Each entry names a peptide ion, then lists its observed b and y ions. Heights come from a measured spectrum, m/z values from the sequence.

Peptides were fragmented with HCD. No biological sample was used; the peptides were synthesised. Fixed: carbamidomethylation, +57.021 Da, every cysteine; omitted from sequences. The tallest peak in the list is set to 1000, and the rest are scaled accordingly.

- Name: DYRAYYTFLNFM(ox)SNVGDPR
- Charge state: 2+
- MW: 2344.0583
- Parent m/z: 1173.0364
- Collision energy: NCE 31
175.12 <50> "y1"
272.17 <1000> "y2"
435.20 <9> "b3"
506.24 <2> "b4"
657.33 <3> "y6"
744.36 <3> "y7"
832.36 <4> "b6"
933.41 <3> "b7"
1038.47 <2> "y9"
1080.48 <4> "b8"
1115.52 <39> "y18++"
1152.51 <3> "y10"
1193.56 <5> "b9"
1307.61 <2> "b10"
1958.87 <11> "b16"
END

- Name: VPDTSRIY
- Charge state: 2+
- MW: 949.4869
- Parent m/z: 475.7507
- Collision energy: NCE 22
182.08 <45> "y1"
197.13 <43> "b2"
295.17 <4> "y2"
312.16 <10> "b3"
328.67 <4> "b6++"
377.69 <3> "y6++"
385.21 <17> "b7++"
413.20 <7> "b4"
426.22 <1000> "y7++"
451.27 <4> "y3"
538.30 <20> "y4"
639.35 <42> "y5"
656.34 <5> "b6"
754.37 <153> "y6"
769.42 <10> "b7"
851.43 <118> "y7"
END

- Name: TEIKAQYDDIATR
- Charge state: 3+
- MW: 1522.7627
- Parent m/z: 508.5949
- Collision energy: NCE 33
175.12 <726> "y1"
231.10 <748> "b2"
276.17 <184> "y2"
347.20 <1000> "y3"
460.29 <683> "y4"
575.31 <734> "y5"
590.80 <622> "y10++"
647.34 <728> "y11++"
671.37 <162> "b6"
690.34 <768> "y6"
853.41 <421> "y7"
981.46 <164> "y8"
1052.50 <491> "y9"
1064.49 <150> "b9"
END

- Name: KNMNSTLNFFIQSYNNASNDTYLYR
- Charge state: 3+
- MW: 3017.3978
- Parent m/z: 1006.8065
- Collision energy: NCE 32
175.12 <191> "y1"
338.18 <330> "y2"
374.19 <55> "b3"
451.27 <405> "y3"
488.23 <58> "b4"
525.76 <228> "b9++"
614.33 <202> "y4"
676.31 <78> "b6"
715.38 <525> "y5"
789.39 <200> "b7"
830.40 <174> "y6"
903.44 <466> "b8"
944.45 <304> "y7"
1031.48 <1000> "y8"
1050.50 <441> "b9"
1102.52 <548> "y9"
1197.57 <414> "b10"
1216.56 <328> "y10"
1310.66 <265> "b11"
1330.60 <562> "y11"
1438.71 <84> "b12"
1493.67 <270> "y12"
1580.70 <305> "y13"
1708.76 <95> "y14"
END

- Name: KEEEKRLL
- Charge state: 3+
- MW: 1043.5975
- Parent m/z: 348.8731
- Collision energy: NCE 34
132.10 <429> "y1"
245.19 <112> "y2"
258.14 <151> "b2"
265.19 <89> "y4++"
329.72 <258> "y5++"
387.19 <84> "b3"
394.24 <107> "y6++"
400.72 <69> "b6++"
401.29 <1000> "y3"
458.76 <763> "y7++"
529.38 <692> "y4"
658.42 <538> "y5"
787.47 <109> "y6"
END

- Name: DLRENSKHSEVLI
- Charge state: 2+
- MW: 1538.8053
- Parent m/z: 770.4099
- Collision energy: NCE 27
132.10 <5> "y1"
245.19 <30> "y2"
385.22 <21> "b3"
490.75 <26> "b8++"
514.26 <13> "b4"
534.27 <50> "b9++"
560.33 <13> "y5"
598.79 <209> "b10++"
628.30 <18> "b5"
648.32 <884> "b11++"
656.35 <16> "y11++"
697.39 <96> "y6"
704.86 <1000> "b12++"
712.90 <256> "y12++"
715.34 <17> "b6"
843.43 <140> "b7"
980.49 <62> "b8"
1067.52 <17> "b9"
1196.57 <13> "b10"
1295.63 <9> "b11"
END

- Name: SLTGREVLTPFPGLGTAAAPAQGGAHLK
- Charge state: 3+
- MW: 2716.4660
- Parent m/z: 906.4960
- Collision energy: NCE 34
147.11 <265> "y1"
201.12 <150> "b2"
397.26 <205> "y3"
439.75 <219> "y9++"
479.27 <136> "b9++"
582.34 <138> "y6"
710.39 <153> "y16++"
710.39 <153> "y7"
758.92 <166> "y17++"
781.43 <131> "y8"
856.49 <293> "b8"
878.48 <1000> "y9"
949.52 <389> "y10"
957.54 <568> "b9"
1020.56 <396> "y11"
1201.66 <669> "b11"
1249.66 <162> "y14"
1355.73 <156> "b13"
END

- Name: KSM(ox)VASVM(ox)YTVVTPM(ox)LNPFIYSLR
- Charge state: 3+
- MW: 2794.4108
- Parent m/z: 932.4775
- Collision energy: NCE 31
175.12 <269> "y1"
375.24 <184> "y3"
433.71 <270> "b8++"
462.24 <70> "b4"
515.24 <73> "b9++"
533.28 <204> "b5"
538.30 <322> "y4"
565.76 <340> "b10++"
615.30 <135> "b11++"
620.31 <78> "b6"
651.38 <110> "y5"
683.86 <683> "y11++"
715.36 <94> "b13++"
719.38 <268> "b7"
734.39 <162> "y12++"
798.45 <102> "y6"
866.41 <293> "b8"
895.50 <919> "y7"
1009.55 <374> "y8"
1122.63 <228> "y9"
1130.52 <156> "b10"
1229.59 <224> "b11"
1328.66 <113> "b12"
1366.72 <1000> "y11"
1429.71 <113> "b13"
1467.77 <194> "y12"
1566.83 <142> "y13"
END

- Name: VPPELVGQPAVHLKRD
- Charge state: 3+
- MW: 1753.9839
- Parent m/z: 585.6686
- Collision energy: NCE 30
134.04 <117> "y1"
197.13 <306> "b2"
290.15 <36> "y2"
334.70 <64> "y5++"
384.23 <24> "y6++"
418.24 <44> "y3"
423.22 <12> "b4"
468.27 <132> "y8++"
531.32 <65> "y4"
536.31 <56> "b5"
560.81 <122> "y10++"
610.35 <127> "y11++"
635.38 <13> "b6"
666.89 <161> "y12++"
668.38 <138> "y5"
669.38 <31> "b13++"
731.41 <84> "y13++"
767.45 <51> "y6"
779.94 <1000> "y14++"
820.46 <27> "b8"
828.47 <66> "y15++"
838.49 <17> "y7"
935.54 <209> "y8"
988.55 <21> "b10"
1063.60 <19> "y9"
1120.62 <87> "y10"
1219.69 <32> "y11"
1332.77 <16> "y12"
END

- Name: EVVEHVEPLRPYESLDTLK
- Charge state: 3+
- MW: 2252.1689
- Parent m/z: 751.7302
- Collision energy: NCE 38
147.11 <902> "y1"
229.12 <1000> "b2"
260.20 <320> "y2"
328.19 <157> "b3"
361.24 <413> "y3"
457.23 <47> "b4"
476.27 <86> "y4"
594.29 <373> "b5"
611.33 <29> "y10++"
676.39 <130> "y6"
693.36 <187> "b6"
716.40 <338> "y12++"
780.92 <353> "y13++"
789.40 <42> "b13++"
822.40 <134> "b7"
830.45 <354> "y14++"
832.92 <191> "b14++"
898.98 <202> "y15++"
946.97 <126> "b16++"
963.50 <94> "y16++"
997.50 <29> "b17++"
1013.04 <41> "y17++"
1065.55 <133> "y9"
1285.69 <77> "b11"
1431.78 <100> "y12"
END

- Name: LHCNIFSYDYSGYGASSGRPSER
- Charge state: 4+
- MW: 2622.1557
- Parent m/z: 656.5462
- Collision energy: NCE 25
175.12 <21> "y1"
251.15 <33> "b2"
319.66 <24> "b5++"
351.19 <5> "y6++"
389.52 <18> "y11+++"
393.19 <16> "b6++"
394.70 <8> "y7++"
411.18 <16> "b3"
436.71 <57> "b7++"
437.54 <17> "y13+++"
438.22 <29> "y8++"
473.74 <39> "y9++"
488.25 <15> "y4"
491.90 <66> "y14+++"
502.25 <308> "y10++"
518.24 <16> "b8++"
525.22 <62> "b4"
575.75 <111> "b9++"
583.78 <214> "y11++"
584.59 <50> "y16+++"
612.29 <816> "y12++"
613.60 <9> "y17+++"
638.31 <278> "b5"
655.81 <1000> "y13++"
662.63 <13> "y18+++"
700.80 <40> "b11++"
729.31 <18> "b12++"
737.34 <463> "y14++"
738.33 <126> "y20+++"
785.38 <144> "b6"
794.85 <418> "y15++"
872.41 <108> "b7"
876.38 <128> "y16++"
919.90 <210> "y17++"
993.43 <27> "y18++"
1035.47 <25> "b8"
1150.50 <123> "b9"
1313.56 <13> "b10"
1457.62 <5> "b12"
END